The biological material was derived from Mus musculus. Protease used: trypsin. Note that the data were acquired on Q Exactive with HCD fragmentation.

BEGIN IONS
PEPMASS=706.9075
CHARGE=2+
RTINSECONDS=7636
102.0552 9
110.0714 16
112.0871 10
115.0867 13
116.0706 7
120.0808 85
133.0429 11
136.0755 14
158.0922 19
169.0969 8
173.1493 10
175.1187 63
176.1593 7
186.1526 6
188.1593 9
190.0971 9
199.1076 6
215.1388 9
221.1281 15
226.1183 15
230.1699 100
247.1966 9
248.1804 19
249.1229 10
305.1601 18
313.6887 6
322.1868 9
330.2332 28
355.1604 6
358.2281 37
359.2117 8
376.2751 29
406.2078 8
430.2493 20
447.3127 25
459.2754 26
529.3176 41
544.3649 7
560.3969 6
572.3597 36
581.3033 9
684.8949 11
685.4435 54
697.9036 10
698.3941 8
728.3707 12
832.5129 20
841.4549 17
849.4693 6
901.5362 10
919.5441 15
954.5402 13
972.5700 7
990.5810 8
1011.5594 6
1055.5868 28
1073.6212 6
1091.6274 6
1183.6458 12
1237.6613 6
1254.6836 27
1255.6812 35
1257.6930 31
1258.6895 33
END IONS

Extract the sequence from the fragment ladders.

Since the precursor at m/z 706.9075 has charge 2+, its neutral mass is 1411.800 Da.

The y series is read from the C-terminus and starts from water plus a proton (19.018):
y1 175.1187: +156.1009 = R
y2 322.1868: +147.0681 = F
y 581.3033: +259.1165 = possibly C(+57.02) + V, or M + Q (order not shown)
y 728.3707: +147.0674 = F
y 841.4549: +113.0842 = L/I
y 954.5402: +113.0853 = L/I
y 1055.5868: +101.0466 = T
Subtracting the last y ion from MH+: 357.22 = Q with the terminal +229.16

b series, N-terminal residue first, counted from a proton (1.007):
b1 358.2281: +357.2208 = Q with the terminal +229.16
b2 459.2754: +101.0473 = T
b3 572.3597: +113.0843 = L/I
b4 685.4435: +113.0838 = L/I
b5 832.5129: +147.0694 = F
b6 919.5441: +87.0312 = S
b7 990.5810: +71.0369 = A
b8 1091.6274: +101.0464 = T
What is left from the last b ion to MH+ less water: 303.17 = possibly F + R (order not shown)

Spectrum assigned to (tmt)-QTLLFSATFR (calc. 1411.803 Da). These steps cannot tell L from I.

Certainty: 0.99
What each peak is:
112.0871,imm. R-17
120.0808,imm. F
158.0922,y1-17
175.1187,y1
215.1388,int TL
221.1281,int TF-28
230.1699,whole tag
249.1229,int TF
305.1601,y2-17
322.1868,y2
330.2332,a1
358.2281,b1
406.2078,y3-17
459.2754,b2
544.3649,a3
572.3597,b3
581.3033,y5
685.4435,b4
697.9036,precursor-18^2
698.3941,precursor-17^2
728.3707,y6
832.5129,b5
841.4549,y7
901.5362,b6-18
919.5441,b6
954.5402,y8
972.5700,b7-18
990.5810,b7
1055.5868,y9
1073.6212,b8-18
1091.6274,b8